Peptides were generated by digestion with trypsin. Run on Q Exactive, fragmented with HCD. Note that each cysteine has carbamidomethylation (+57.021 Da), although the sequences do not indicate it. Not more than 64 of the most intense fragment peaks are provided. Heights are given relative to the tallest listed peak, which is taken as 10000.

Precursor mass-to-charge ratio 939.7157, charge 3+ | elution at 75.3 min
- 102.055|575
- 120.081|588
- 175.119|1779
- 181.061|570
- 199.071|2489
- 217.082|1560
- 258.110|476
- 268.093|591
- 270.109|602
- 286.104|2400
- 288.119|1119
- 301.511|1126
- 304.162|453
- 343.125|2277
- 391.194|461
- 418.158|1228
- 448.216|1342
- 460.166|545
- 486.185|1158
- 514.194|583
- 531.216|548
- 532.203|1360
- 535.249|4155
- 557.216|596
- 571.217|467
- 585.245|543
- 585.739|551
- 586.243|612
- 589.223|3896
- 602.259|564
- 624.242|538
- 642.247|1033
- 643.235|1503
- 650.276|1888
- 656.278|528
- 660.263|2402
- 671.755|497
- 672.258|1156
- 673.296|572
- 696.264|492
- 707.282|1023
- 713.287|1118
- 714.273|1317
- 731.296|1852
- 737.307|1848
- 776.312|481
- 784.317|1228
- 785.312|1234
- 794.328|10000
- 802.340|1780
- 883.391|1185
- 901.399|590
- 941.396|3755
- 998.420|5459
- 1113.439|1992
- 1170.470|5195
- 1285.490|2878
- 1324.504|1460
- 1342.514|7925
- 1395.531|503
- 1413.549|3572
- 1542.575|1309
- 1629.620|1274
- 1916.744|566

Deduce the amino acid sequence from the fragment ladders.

The neutral mass of the precursor (m/z 939.7157, 3+) is 2816.125 Da.

y series | from C-terminus | start H2O + H+ (19.018):
y1 175.119: +156.101 = R
y2 304.162: +129.043 = E
y3 391.194: +87.032 = S
y4 448.216: +57.022 = G
y5 535.249: +87.033 = S
y6 650.276: +115.027 = D
y7 737.307: +87.031 = S
y8 794.328: +57.021 = G
y9 941.396: +147.068 = F
y10 998.420: +57.024 = G
y11 1113.439: +115.019 = D
y12 1170.470: +57.031 = G
y13 1285.490: +115.020 = D
y14 1342.514: +57.024 = G
y15 1413.549: +71.035 = A
y17 1629.620: +216.071 = a gap that could be D + T, or E + S
y? 1916.744: +287.124 = a gap that could be M + R, or T + W
Gap between the last y ion and the whole peptide (MH+): 900.39 = unidentified residues

b series, N-terminal end first, starting from the mass of a proton (1.007):
b2 217.082: +216.075 = a gap that could be D + T, or E + S
b? 418.158: +201.076 = a gap that could be N + S
b? 532.203: +114.045 = N
b? 589.223: +57.020 = G
b? 660.263: +71.040 = A
b? 731.296: +71.033 = A
b? 802.340: +71.044 = A
b? 901.399: +99.059 = V

Together the steps give [216.075 Da][201.076 Da]NGAAAV[287.124 Da][216.071 Da]AGDGDGFGSDSGSER, with each open stretch written as its mass.

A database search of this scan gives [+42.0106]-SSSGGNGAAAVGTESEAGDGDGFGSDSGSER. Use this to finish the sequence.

[+42.0106]-SS weighs 216.075, for the gap of 216.075.
SGG weighs 201.075, for the gap of 201.076.
GTE weighs 287.112, for the gap of 287.124.
SE weighs 216.075, for the gap of 216.071.
Total: 2816.124 Da calculated, 2816.125 Da from the precursor.

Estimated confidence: very strong, 99%
Explained peaks:
a1: 102.055
imm F: 120.081
y1: 175.119
b2-H2O: 199.071
b2: 217.082
int. EAG: 258.110
int. GTE-H2O: 270.109
b3-H2O: 286.104
int. GTE: 288.119
y2: 304.162
b4-H2O: 343.125
y3: 391.194
b5: 418.158
y4: 448.216
b6-H2O: 514.194
b6: 532.203
y5: 535.249
b7-H2O: 571.217
y12 2+: 585.739
y12 2+ isotope: 586.243
b7: 589.223
b8-H2O: 642.247
b8-NH3: 643.235
y6: 650.276
b8: 660.263
y14 2+: 671.755
y15 2+: 707.282
b9-H2O: 713.287
b9-NH3: 714.273
b9: 731.296
y7: 737.307
y8-H2O: 776.312
b10-H2O: 784.317
b10-NH3: 785.312
y8: 794.328
b10: 802.340
b11-H2O: 883.391
b11: 901.399
y9: 941.396
y10: 998.420
y11: 1113.439
y12: 1170.470
y13: 1285.490
y14-H2O: 1324.504
y14: 1342.514
y15-H2O: 1395.531
y15: 1413.549
y17: 1629.620
y20: 1916.744